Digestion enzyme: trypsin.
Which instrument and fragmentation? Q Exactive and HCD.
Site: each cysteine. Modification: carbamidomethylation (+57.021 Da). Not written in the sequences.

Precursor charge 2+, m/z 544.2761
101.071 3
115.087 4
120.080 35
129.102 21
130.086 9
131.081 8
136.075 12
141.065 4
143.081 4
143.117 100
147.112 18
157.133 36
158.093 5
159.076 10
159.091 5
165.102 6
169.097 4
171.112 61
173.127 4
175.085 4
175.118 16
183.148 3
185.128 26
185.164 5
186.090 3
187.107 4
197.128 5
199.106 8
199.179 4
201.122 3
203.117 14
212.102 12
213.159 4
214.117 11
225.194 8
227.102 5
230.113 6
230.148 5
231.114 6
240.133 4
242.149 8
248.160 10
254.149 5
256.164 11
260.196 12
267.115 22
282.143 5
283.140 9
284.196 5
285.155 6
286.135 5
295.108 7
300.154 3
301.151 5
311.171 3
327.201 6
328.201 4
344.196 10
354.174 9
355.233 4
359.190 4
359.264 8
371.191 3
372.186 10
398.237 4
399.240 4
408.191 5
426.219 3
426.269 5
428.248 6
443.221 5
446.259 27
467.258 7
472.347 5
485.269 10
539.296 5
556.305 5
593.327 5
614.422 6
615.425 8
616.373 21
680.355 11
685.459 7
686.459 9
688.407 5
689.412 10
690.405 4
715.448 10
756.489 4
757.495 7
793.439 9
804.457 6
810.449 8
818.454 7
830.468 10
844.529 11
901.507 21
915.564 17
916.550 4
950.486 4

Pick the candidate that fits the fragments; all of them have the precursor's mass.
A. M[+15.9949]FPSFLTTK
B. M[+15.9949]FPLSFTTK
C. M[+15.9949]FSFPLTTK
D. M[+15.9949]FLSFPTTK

The answer is D, M[+15.9949]FLSFPTTK.

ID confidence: almost certain, 99%
Peak labels: 147.112 (y1+) | 248.160 (y2+) | 446.259 (y4+) | 593.327 (y5+) | 680.355 (y6+) | 793.439 (y7+) | 295.108 (b2+) | 408.191 (b3+) | 129.102 (y1-H2O+) | 130.086 (y1-NH3+) | 230.148 (y2-H2O+) | 428.248 (y4-H2O+) | 231.114 (b2-CH4SO+) | 344.196 (b3-CH4SO+) | 267.115 (a2+) | 120.080 (immonium F)
Likely co-fragmented peptide: AVASAAAALVLK (2+), giving 171.112 (b2+) | 242.149 (b3+) | 260.196 (y2+) | 359.264 (y3+) | 472.347 (y4+) | 614.422 (y6+) | 685.459 (y7+) | 756.489 (y8+)